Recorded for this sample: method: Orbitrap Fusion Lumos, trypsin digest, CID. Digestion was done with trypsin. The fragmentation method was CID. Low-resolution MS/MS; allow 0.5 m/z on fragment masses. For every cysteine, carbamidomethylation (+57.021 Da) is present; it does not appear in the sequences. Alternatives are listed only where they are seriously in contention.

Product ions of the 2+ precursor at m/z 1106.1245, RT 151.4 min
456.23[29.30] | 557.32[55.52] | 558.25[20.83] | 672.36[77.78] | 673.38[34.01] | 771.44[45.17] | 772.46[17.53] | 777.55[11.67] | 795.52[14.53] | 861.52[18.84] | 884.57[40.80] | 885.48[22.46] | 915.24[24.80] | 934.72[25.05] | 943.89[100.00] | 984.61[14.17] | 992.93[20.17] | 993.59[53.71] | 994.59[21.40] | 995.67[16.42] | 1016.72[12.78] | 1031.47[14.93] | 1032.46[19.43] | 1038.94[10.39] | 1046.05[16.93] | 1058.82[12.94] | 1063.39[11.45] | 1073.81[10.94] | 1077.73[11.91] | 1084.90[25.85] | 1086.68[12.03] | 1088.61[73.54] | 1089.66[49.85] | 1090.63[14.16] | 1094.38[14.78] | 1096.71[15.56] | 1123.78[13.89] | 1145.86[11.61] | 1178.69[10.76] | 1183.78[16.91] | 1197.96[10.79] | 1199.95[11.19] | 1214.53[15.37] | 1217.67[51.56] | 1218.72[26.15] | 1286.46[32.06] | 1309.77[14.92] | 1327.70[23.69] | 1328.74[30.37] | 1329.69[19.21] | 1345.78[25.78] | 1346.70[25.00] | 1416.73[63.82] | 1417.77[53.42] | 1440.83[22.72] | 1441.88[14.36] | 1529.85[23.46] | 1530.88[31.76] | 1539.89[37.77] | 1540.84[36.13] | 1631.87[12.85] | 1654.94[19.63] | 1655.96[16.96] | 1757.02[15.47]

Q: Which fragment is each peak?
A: 456.23 [y4], 557.32 [y5 +T], 672.36 [y6 +D], 771.44 [y7 +V], 884.57 [y8 +L], 1031.47 [y9 +F], 1088.61 [y10 +G], 1217.67 [y11 +E], 1345.78 [y12 +Q], 1416.73 [y13 +A], 1529.85 [y14 +L], 915.24 [y17(2+) +PTT], 943.89 [y18(2+) +G], 795.52 [b8], 994.59 [b10 +AQ], 1123.78 [b11 +E], 1327.70 [b13 +GF], 1440.83 [b14 +L], 1539.89 [b15 +V], 1654.94 [b16 +D], 777.55 [b8-18], 1309.77 [b13-18], 558.25 [y5 13C], 673.38 [y6 13C], 772.46 [y7 13C], 885.48 [y8 13C], 995.67 [b10 13C], 1089.66 [y10 13C], 1218.72 [y11 13C], 1346.70 [y12 13C], 1417.77 [y13 13C], 1441.88 [b14 13C], 1540.84 [b15 13C], 1655.96 [b16 13C]

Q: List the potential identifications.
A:
#1 LLVGPTTLAQEGFLVDTPLAR | 99%

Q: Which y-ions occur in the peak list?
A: y4, y5, y6, y7, y8, y9, y10, y11, y12, y13, y14, y17 and y18.

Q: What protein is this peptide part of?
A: Glutathione hydrolase 6 (GGT6, Q6P531), residues 201 to 221.